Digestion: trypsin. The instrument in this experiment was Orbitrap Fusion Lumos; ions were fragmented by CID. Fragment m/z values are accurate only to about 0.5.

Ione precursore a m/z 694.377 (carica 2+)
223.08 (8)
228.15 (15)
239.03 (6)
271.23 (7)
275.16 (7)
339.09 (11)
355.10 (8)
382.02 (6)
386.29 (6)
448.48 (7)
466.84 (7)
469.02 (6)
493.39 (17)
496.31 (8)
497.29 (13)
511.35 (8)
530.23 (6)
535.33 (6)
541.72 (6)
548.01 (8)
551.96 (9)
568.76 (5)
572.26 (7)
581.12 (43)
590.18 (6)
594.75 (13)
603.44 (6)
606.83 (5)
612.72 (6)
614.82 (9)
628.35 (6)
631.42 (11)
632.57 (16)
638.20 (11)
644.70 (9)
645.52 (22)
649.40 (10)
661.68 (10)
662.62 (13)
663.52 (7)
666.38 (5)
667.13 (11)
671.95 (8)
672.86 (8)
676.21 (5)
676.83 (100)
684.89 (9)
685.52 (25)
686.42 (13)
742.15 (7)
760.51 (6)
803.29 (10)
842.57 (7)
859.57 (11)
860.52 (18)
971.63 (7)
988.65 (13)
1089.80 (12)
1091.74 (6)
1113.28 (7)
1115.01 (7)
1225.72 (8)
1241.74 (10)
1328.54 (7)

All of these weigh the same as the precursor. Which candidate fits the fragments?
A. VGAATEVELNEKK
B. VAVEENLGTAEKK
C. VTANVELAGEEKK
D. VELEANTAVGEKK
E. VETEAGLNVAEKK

VGAATEVELNEKK, labeled A. b and y ions with a match: 12 for A, 5 for B, 8 for C, 5 for D and 5 for E.

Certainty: near certain
Peak assignments:
581.12 y(10)++
685.52 p-H2O++
228.15 b(3)
988.65 y(8)
1089.80 y(9)
859.57 y(7)
631.42 y(5)
1241.74 b(12)
511.35 b(6)-H2O
271.23 a(4)
971.63 y(8)-NH3
275.16 y(2)
760.51 y(6)
386.29 y(3)-H2O
628.35 b(7)